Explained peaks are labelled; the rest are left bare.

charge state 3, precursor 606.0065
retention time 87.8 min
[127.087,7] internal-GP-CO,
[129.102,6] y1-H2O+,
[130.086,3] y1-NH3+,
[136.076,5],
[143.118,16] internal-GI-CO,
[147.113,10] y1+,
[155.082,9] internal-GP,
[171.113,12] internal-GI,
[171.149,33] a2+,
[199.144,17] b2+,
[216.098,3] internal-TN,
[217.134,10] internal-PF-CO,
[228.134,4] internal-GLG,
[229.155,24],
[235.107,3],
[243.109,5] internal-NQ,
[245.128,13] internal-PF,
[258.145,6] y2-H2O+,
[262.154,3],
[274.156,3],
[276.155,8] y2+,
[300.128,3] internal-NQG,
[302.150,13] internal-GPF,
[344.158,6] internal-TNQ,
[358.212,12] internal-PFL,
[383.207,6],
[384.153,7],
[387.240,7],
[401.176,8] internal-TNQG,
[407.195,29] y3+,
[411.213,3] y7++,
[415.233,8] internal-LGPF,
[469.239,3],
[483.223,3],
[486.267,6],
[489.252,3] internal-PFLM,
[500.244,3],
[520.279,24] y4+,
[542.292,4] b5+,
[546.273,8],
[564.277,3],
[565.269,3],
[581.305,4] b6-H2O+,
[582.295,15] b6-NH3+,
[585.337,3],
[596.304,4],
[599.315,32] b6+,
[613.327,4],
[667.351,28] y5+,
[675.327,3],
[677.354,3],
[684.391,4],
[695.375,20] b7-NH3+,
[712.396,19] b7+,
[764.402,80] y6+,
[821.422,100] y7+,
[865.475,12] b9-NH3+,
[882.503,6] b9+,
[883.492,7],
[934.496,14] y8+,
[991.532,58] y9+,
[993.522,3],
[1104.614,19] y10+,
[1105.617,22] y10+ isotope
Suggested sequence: VVTNQGILGLGPFLMEK
Chance of being right: 0.99
Close rivals: nothing close
Modifications: none
Formula: C83H138N20O23S
Intensity explained: 86%
Bond coverage: 13 of 16
Measured neutral mass: 1814.998 Da

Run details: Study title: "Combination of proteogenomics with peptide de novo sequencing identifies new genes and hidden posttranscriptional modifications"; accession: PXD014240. The sample under study is from Sordaria macrospora. Conditions of this sample: strain: R19027 (wild type); genotype: wild type; genome: PRJNA391581; material: mycelium; time: 7 days; medium: BMM liquid medium; method: trypsin digestion, pH 8. Proteolysis was carried out with trypsin.